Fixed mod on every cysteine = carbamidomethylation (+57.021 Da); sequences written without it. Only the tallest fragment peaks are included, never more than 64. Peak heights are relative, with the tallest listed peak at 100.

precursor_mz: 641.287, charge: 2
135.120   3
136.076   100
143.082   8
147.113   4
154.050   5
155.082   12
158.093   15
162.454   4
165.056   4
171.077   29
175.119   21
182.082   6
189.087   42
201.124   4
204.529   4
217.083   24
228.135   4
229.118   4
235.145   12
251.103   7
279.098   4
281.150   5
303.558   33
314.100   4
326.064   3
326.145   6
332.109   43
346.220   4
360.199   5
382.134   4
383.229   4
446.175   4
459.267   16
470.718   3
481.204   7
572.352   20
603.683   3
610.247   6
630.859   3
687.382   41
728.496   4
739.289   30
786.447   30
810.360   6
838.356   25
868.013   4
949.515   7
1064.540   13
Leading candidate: HEDVEEVYVY
Reliability: 99%
Mods: none
Elemental formula: C58H80N12O21
Calculated mass: 1280.5561 Da
Cleavages seen: 7 of 9
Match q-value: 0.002
Measured neutral mass: 1280.559 Da
Termini: one end was not made by the enzyme
Stretches of unproven order: H1-D3
Interpreted peaks: 136.076 Y immonium | 182.082 y1 | 281.150 y2 | 382.134 b3 | 481.204 b4 | 610.247 b5 | 739.289 b6 | 810.360 a7 | 838.356 b7

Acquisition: Sample organism: Equus caballus. Experimental condition: material: dentin. Proteolysis: trypsin. The measurements were made on Q Exactive HF.